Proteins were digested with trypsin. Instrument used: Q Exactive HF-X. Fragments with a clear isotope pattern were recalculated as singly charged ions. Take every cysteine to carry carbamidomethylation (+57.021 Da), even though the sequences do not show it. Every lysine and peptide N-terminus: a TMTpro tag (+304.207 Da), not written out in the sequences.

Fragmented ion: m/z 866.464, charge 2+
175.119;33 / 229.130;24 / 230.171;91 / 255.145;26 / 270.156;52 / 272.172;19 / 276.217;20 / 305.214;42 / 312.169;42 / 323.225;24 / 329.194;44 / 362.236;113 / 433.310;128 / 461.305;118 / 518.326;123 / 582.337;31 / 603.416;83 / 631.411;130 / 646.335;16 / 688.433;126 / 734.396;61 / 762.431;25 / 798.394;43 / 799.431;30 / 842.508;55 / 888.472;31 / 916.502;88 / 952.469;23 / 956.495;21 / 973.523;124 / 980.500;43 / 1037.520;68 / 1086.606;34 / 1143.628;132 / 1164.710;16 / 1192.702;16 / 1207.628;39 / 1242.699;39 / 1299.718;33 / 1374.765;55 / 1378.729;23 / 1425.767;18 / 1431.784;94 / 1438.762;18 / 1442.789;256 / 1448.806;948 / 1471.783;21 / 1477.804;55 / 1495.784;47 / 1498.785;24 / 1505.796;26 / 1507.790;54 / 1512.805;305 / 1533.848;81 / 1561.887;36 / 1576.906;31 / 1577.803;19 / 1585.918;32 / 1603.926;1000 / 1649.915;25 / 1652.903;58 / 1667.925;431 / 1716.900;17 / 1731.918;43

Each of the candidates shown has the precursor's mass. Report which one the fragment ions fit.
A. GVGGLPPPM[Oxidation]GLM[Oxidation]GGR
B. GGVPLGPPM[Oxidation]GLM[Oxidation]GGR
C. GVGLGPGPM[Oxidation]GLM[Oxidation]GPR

C; GVGLGPGPM[Oxidation]GLM[Oxidation]GPR. Matches (b and y ions) = 5 for A, 3 for B and 11 for C.

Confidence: 99%
Peak identities: y1 at 175.119, y2 at 272.172, y3 at 329.194, y6 at 646.335, b1 at 362.236, b2 at 461.305, b3 at 518.326, b4 at 631.411, b5 at 688.433, b7 at 842.508, b9 at 1086.606, y2-NH3 at 255.145, y3-NH3 at 312.169, y6-CH4SO at 582.337, y10-CH4SO at 980.500, y11-CH4SO at 1037.520, y13-CH4SO at 1207.628, b11-CH4SO at 1192.702, a2 at 433.310, a4 at 603.416, parent at 1731.918, intact tag at 305.214